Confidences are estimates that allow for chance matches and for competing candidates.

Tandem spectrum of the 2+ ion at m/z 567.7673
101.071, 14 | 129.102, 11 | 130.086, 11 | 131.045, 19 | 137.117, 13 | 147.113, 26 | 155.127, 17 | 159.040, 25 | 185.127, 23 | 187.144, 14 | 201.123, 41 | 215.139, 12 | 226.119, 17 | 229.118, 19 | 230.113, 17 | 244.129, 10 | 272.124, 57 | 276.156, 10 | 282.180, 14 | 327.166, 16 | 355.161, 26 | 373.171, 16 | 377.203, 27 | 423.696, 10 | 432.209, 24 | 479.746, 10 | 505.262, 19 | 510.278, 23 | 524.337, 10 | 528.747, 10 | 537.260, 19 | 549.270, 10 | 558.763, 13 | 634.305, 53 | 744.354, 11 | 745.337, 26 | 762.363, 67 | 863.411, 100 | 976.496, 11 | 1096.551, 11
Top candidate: [+43.0058]-DLTQEQTEK (confidence 99%)
PTMs: carbamylation on the N-terminus | Elemental formula: C45H75N13O21 | Bonds covered: 8 of 8 | From protein: FAS-associated factor 2 (FAF2, Q96CS3) | Location: 8-16 | Protein's organism: Homo sapiens | Neutral mass: 1133.520 Da | Order not shown by the fragments: none
Fragment ions:
101.071,imm(Q)
129.102,y1-H2O
130.086,y1-NH3
131.045,a1
147.113,y1
159.040,b1
187.144,LT-CO internal
215.139,LT internal
230.113,TQ internal
244.129,a2
272.124,b2
276.156,y2
355.161,b3-H2O
373.171,b3
377.203,y3
423.696,y7-NH3^2
432.209,y7^2
479.746,y8-H2O^2
505.262,y4
558.763,precursor-H2O^2
634.305,y5
744.354,y6-H2O
745.337,y6-NH3
762.363,y6
863.411,y7
976.496,y8

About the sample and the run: The origin of the sample is Homo sapiens. Conditions of this sample: material: cells; strain: 143B.TK- and its rho0 derivative (mixed); method: SILAC labelling, Q Exactive; silac mix: rho0 cells versus parental 143B.TK- cells. Proteolysis was carried out with trypsin. The peptide ions were fragmented by HCD.